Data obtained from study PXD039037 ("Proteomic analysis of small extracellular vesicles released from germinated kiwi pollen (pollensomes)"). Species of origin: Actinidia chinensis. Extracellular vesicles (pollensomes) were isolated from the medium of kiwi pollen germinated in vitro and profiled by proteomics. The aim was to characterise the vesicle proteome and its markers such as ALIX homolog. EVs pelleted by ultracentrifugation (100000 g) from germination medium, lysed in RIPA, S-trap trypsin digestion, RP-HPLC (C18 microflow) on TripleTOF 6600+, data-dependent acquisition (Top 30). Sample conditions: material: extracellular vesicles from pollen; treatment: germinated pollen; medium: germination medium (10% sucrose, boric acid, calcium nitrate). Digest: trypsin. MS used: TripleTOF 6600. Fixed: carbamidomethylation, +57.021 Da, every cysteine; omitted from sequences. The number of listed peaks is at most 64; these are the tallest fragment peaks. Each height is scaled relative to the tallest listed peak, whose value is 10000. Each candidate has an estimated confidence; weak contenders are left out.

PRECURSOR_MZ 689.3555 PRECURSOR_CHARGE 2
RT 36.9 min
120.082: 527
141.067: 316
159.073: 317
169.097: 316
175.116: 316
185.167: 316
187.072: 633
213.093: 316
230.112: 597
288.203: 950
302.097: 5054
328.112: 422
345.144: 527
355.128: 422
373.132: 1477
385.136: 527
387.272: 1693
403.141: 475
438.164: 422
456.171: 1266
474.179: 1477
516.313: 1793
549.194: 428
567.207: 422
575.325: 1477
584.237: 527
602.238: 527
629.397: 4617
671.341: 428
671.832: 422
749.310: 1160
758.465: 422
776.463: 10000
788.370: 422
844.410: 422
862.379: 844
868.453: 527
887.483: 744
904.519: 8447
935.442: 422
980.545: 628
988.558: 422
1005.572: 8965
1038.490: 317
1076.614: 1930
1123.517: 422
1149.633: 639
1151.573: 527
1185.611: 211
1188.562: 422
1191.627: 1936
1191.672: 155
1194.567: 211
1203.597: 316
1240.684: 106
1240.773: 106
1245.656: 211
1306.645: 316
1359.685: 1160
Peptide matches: {"ADDATQFLEVIR": "99%"}
Elemental formula: C60H96N16O21 | Bond coverage: 11 of 11 | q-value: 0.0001 | Protein match: Clathrin heavy chain like (CEY00_Acc03700, A0A2R6RTF4) | Species: Actinidia chinensis | Stretches of unproven order: none
Matched peaks: {"120.082": "immonium F", "175.116": "y(1)", "187.072": "b(2)", "230.112": "internal TQ", "288.203": "y(2)", "302.097": "b(3)", "355.128": "b(4)-H2O", "373.132": "b(4)", "387.272": "y(3)", "456.171": "b(5)-H2O", "474.179": "b(5)", "516.313": "y(4)", "584.237": "b(6)-H2O", "602.238": "b(6)", "629.397": "y(5)", "749.310": "b(7)", "758.465": "y(6)-H2O", "776.463": "y(6)", "862.379": "b(8)", "887.483": "y(7)-NH3", "904.519": "y(7)", "988.558": "y(8)-NH3", "1005.572": "y(8)", "1076.614": "y(9)", "1191.627": "y(10)", "1203.597": "b(11)", "1306.645": "y(11)"}